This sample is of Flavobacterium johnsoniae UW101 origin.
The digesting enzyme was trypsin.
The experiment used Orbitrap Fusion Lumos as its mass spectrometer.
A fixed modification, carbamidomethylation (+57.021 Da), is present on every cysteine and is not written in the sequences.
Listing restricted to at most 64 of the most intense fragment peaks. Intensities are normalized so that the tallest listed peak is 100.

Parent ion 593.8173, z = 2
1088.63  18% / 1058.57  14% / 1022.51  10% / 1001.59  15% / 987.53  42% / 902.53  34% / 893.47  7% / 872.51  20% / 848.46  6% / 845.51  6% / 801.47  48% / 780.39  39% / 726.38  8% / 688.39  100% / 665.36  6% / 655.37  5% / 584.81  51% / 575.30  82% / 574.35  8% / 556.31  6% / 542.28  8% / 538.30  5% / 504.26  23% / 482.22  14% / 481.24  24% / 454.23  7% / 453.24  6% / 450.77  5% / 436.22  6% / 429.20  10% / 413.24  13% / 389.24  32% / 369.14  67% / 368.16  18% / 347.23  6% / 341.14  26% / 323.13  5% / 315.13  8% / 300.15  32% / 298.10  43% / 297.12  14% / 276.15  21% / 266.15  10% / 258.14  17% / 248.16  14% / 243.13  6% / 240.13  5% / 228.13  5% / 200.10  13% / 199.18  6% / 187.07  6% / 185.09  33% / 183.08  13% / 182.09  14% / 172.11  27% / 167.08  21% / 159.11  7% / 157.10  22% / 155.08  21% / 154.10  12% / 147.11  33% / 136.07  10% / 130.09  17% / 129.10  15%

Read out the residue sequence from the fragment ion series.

Taking the precursor at m/z 593.8173 with its charge of 2+, we get a neutral mass of 1185.620 Da.

The y series goes from the C-terminus, and its starting value is water plus a proton (19.018):
y1 147.11: +128.09 = K
y2 276.15: +129.04 = E
y3 389.24: +113.09 = L/I
y4 504.26: +115.02 = D
y5 575.30: +71.04 = A
y6 688.39: +113.09 = L/I
y7 801.47: +113.08 = L/I
y8 872.51: +71.04 = A
y9 987.53: +115.02 = D
y10 1058.57: +71.04 = A
Remainder from the last y ion to MH+: 128.06 = Q

Stepping through the b ions from the N-terminus, beginning from a proton (1.007):
b2 200.10: +199.09 = perhaps A + Q (order unknown)
b3 315.13: +115.03 = D

For the matched peptide, QADALIADLEK, the calculated mass is 1185.624 Da. The masses do not tell L from I, so that choice is not read from the ladders.

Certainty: 0.99
Fragment matches: 129.10 -> y1-H2O, 130.09 -> y1-NH3, 147.11 -> y1, 172.11 -> a2, 182.09 -> b2-H2O, 183.08 -> b2-NH3, 187.07 -> internal AD, 200.10 -> b2, 243.13 -> internal LE, 258.14 -> y2-H2O, 276.15 -> y2, 297.12 -> b3-H2O, 298.10 -> b3-NH3, 300.15 -> internal DAL, 315.13 -> b3, 368.16 -> b4-H2O, 369.14 -> b4-NH3, 389.24 -> y3, 413.24 -> internal DALI, 429.20 -> internal ADLE, 481.24 -> b5-H2O, 482.22 -> b5-NH3, 504.26 -> y4, 575.30 -> y5, 584.81 -> p-H2O++, 665.36 -> b7-H2O, 688.39 -> y6, 780.39 -> b8-H2O, 801.47 -> y7, 872.51 -> y8, 893.47 -> b9-H2O, 987.53 -> y9, 1022.51 -> b10-H2O, 1058.57 -> y10